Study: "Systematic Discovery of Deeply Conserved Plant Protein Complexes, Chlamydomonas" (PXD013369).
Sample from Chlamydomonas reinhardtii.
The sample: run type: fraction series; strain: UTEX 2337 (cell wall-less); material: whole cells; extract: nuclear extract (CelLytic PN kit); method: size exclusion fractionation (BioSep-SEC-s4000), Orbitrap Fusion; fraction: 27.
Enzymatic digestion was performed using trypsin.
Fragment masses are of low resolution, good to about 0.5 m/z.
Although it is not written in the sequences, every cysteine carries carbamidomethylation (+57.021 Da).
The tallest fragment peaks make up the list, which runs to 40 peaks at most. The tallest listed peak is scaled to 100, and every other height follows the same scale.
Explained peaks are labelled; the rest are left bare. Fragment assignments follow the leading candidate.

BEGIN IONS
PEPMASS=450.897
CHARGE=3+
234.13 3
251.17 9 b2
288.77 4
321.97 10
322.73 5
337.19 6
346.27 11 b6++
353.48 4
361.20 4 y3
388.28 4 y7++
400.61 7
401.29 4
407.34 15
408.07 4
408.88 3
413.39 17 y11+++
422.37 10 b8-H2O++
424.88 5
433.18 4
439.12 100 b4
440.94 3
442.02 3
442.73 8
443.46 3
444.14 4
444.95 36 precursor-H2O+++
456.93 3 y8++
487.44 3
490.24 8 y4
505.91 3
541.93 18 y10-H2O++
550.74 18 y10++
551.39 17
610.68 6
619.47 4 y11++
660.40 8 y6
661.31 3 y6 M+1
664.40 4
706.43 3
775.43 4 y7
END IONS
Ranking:
1. IHTSHN[Deamidated]GLESVR 0.98
Mods: deamidation on N6
Chemical formula: C56H91N19O20
Monoisotopic mass: 1349.6688 Da
Share of listed intensity explained: 66%
Backbone bonds with an ion: 7 of 11
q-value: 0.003
Protein match: 3-hydroxybutyryl-CoA dehydrogenase (CHLRE_12g534350v5, A0A2K3D509)
Residues: 71-82
Organism: Chlamydomonas reinhardtii
Neutral mass: 1349.669 Da
Order not fixed by the main ion series: T3-S4, G7-L8, S10-R12